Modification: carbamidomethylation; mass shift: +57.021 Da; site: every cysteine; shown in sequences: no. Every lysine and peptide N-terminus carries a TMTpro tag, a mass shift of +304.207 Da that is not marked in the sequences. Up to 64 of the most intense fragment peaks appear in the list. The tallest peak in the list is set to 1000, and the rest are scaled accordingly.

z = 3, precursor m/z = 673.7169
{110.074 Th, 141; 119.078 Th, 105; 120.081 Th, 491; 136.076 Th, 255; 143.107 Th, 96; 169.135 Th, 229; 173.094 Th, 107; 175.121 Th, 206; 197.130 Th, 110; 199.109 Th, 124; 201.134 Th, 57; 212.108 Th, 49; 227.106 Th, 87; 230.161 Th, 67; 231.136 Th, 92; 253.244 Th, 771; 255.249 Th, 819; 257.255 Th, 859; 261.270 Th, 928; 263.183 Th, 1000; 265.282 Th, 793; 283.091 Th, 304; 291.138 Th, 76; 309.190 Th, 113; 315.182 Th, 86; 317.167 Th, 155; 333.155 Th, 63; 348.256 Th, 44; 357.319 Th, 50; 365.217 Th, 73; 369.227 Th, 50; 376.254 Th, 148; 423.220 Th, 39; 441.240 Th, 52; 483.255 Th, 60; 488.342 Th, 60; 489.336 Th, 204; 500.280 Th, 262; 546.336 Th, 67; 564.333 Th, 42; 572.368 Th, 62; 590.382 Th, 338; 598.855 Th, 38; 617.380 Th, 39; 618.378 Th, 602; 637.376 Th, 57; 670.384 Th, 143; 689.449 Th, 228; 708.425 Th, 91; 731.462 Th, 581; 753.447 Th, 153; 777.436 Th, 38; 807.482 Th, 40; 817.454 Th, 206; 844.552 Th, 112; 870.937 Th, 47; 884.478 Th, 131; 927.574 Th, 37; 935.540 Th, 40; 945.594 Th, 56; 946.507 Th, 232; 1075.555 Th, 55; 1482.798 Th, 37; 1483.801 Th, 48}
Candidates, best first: {"ALELLTQEFGIPVER": "99%"}
Modifications: only the fixed ones; Molecular formula: C86[13C]7H152N20[15N]2O27; Calculated monoisotopic mass: 2018.1373 Da; Mass error: -4.2 ppm; Intensity explained: 29%; Bond coverage: 11 of 14; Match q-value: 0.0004; Protein: Alanine--tRNA ligase (Aars1, G3IG23); Position in protein: 118-132; Residues the ladder does not order: G10-I11, P12-E14
Peak annotations:
- 618.38: b3+
- 731.46: b4+
- 120.08: imm(F)
- 590.38: a3+
- 500.28: y4+
- 946.51: y8+
- 175.12: y1+
- 817.45: y7+
- 489.34: b2+
- 376.25: b1+
- 670.38: y6+
- 844.55: b5+
- 483.26: y4-NH3+
- 945.59: b6+
- 348.26: a1+
- 927.57: b6-H2O+

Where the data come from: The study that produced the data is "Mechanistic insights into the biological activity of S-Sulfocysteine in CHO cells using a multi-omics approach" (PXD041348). The sample material stems from Cricetulus griseus. Cell pellets lysed in RIPA, reduced/alkylated, on-bead trypsin digestion (KingFisher), TMTpro 16plex labeling, mixed, high-pH reversed-phase fractionation; nanoLC on Aurora C18 column with timsTOF Pro in DDA-PASEF positive mode. Sample conditions: run type: fraction series; strain: CHO-K1 GS; material: cells; extract: tryptic peptides, high pH reversed-phase fraction; fraction: fraction 3. The proteins had been digested by trypsin. For these measurements the instrument was timsTOF Pro.